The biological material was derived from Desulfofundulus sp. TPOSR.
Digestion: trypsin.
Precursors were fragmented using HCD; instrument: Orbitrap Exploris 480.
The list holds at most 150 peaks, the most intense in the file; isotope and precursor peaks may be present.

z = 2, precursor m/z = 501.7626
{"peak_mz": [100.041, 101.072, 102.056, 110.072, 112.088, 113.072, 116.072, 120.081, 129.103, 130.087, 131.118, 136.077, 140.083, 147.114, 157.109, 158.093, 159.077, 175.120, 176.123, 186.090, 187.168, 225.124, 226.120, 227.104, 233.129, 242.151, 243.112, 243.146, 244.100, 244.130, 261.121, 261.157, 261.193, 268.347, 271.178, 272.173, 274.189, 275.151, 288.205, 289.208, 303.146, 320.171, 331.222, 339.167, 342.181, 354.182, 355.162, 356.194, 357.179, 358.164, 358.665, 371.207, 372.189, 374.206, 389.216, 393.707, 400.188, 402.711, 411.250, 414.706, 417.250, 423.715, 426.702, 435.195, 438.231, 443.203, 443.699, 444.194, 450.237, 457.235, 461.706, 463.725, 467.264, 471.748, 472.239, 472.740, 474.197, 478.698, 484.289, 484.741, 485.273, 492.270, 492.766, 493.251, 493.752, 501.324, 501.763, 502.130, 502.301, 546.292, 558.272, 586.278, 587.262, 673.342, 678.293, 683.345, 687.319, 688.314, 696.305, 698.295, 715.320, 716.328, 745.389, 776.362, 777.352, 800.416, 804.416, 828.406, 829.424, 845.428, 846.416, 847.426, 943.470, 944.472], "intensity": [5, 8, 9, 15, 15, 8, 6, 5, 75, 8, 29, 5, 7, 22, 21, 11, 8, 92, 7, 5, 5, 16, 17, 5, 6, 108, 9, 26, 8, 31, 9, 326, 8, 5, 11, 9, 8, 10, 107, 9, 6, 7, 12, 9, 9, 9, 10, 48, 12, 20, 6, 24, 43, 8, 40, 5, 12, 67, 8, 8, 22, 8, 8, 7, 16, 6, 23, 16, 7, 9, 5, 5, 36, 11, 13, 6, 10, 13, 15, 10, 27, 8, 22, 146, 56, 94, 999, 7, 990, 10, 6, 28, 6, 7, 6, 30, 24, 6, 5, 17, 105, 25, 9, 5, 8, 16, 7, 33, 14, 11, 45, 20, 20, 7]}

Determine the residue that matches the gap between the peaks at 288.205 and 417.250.
The gap amounts to 129.045; the matching residue is glutamate (E) at residue mass 129.043.

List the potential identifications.
RYHEELR, probability 0.99

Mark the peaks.
102.056 immonium E; 110.072 immonium H; 112.088 immonium R-NH3; 136.077 immonium Y; 157.109 y_1-H2O; 158.093 y_1-NH3; 175.120 y_1; 176.123 y_1 M+1; 271.178 y_2-NH3; 288.205 y_2; 289.208 y_2 M+1; 303.146 b_2-NH3; 320.171 b_2; 342.181 y_5^2; 358.164 b_5^2; 358.665 b_5^2 M+1; 414.706 b_6^2; 417.250 y_3; 423.715 y_6^2; 457.235 b_3; 493.251 parent-NH3^2; 493.752 parent-NH3^2 M+1; 501.763 parent^2; 546.292 y_4; 586.278 b_4; 683.345 y_5; 698.295 b_5-NH3; 715.320 b_5; 716.328 b_5 M+1; 800.416 a_6; 828.406 b_6; 846.416 y_6; 847.426 y_6 M+1

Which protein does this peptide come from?
Succinate dehydrogenase / fumarate reductase flavoprotein subunit (SAMN02745219_03089, A0A1M6L904, Desulfofundulus thermosubterraneus), residues 505 to 511.